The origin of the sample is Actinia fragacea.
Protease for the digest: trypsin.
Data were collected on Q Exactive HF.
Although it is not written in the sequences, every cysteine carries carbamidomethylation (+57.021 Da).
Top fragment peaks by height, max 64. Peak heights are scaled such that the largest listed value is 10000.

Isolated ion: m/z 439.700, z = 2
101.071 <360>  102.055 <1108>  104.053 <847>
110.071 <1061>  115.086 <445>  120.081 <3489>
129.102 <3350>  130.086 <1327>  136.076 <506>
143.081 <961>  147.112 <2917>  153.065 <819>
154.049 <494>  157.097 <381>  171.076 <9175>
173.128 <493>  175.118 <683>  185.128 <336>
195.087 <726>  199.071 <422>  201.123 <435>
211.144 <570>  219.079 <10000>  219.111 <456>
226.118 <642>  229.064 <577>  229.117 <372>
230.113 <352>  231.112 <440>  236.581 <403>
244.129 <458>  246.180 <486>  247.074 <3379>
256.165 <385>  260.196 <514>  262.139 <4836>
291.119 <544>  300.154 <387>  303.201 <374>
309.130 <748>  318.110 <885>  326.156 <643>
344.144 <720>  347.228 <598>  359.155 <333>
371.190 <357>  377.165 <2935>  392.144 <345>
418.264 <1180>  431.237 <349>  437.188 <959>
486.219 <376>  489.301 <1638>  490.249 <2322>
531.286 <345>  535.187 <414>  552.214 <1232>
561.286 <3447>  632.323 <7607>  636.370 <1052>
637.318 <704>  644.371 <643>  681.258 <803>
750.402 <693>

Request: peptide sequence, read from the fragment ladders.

The precursor at m/z 439.700 with charge 2+ has a neutral mass of 877.385 Da.

y ions: C-terminus first, starting mass water plus a proton (19.018):
y1 147.112: +128.094 = K
y2 262.139: +115.027 = D
y3 377.165: +115.026 = D
y4 490.249: +113.084 = L/I
y5 561.286: +71.037 = A
y6 632.323: +71.037 = A
From the end of the y ladder to the whole peptide (MH+): 246.07 = a gap, perhaps D + M

b fragments, read from the N-terminus, starting with one proton (1.007):
b2 247.074: +246.067 = a gap, perhaps D + M
b3 318.110: +71.036 = A

What the steps support is <246.067>AALDDK; they leave the rest open. L stands for leucine or isoleucine, which have the same mass.

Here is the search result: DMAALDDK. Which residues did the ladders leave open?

246.067: DM, 246.067 by calculation
The whole peptide comes to 877.385 Da, against 877.385 measured.

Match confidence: 0.99
Labelled peaks: 219.079 a2, 632.323 y6, 262.139 y2, 561.286 y5, 247.074 b2, 129.102 y1-H2O, 377.165 y3, 147.112 y1, 490.249 y4, 130.086 y1-NH3, 143.081 internal AA, 318.110 b3, 104.053 imm. M, 344.144 internal LDD, 229.064 b2-H2O, 244.129 y2-H2O, 115.086 internal AA-CO, 201.123 internal LD-CO, 300.154 internal ALD, 256.165 internal AAL, 229.117 internal LD, 371.190 internal AALD, 185.128 internal AL, 359.155 y3-H2O